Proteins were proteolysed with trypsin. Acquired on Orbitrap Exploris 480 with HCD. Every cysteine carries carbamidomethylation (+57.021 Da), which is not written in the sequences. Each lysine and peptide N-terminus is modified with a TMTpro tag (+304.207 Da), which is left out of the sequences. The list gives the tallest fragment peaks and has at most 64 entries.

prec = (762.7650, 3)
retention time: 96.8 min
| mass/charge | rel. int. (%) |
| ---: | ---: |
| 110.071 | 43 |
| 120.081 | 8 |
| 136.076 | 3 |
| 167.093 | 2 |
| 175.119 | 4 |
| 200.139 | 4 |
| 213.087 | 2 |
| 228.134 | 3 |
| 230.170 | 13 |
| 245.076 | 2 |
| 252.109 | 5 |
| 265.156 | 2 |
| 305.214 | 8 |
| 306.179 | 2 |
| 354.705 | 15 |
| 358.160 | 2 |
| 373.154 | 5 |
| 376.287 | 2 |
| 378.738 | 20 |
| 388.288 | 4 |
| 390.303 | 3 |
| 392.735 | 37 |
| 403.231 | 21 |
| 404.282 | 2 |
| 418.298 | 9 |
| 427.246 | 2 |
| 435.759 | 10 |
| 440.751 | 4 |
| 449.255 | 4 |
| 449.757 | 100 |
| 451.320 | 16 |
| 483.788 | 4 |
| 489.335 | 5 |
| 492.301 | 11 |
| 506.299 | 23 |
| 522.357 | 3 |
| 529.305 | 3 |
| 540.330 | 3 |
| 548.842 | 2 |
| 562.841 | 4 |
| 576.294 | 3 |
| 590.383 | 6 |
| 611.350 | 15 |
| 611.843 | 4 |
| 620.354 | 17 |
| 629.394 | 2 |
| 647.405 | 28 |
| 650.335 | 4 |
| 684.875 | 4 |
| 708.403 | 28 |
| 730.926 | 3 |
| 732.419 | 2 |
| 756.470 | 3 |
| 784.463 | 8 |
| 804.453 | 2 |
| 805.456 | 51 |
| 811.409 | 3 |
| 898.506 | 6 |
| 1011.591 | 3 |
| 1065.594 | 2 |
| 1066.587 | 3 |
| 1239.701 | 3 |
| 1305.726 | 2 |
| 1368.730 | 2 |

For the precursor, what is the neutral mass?
Mass (neutral) 2285.273 Da, computed as (m/z − 1.00728) × 3.

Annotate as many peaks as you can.
451.320: y1 +K
611.350: y2 +C
306.179: y2²⁺
708.403: y3 +P
354.705: y3²⁺
805.456: y4 +P
403.231: y4²⁺
418.298: b1 +I
489.335: b2 +A
590.383: b3 +T
647.405: b4 +G
784.463: b5 +H
392.735: b5²⁺
898.506: b6 +N
449.757: b6²⁺
1011.591: b7 +I
506.299: b7²⁺
562.841: b8²⁺ +I
1239.701: b9 +D
620.354: b9²⁺
684.875: b10²⁺ +E
629.394: b4-H2O
440.751: b6-H2O²⁺
611.843: b9-NH3²⁺
732.419: b11-H2O²⁺
390.303: a1
756.470: a5
200.139: int(NI-CO)
228.134: int(NI)
245.076: int(DE)
252.109: int(HN)
358.160: int(IDE)
110.071: imm H
305.214: cleaved tag

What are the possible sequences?
IATGHNIIDELPPCK [0.99]

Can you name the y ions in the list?
y1, y2, y3 and y4.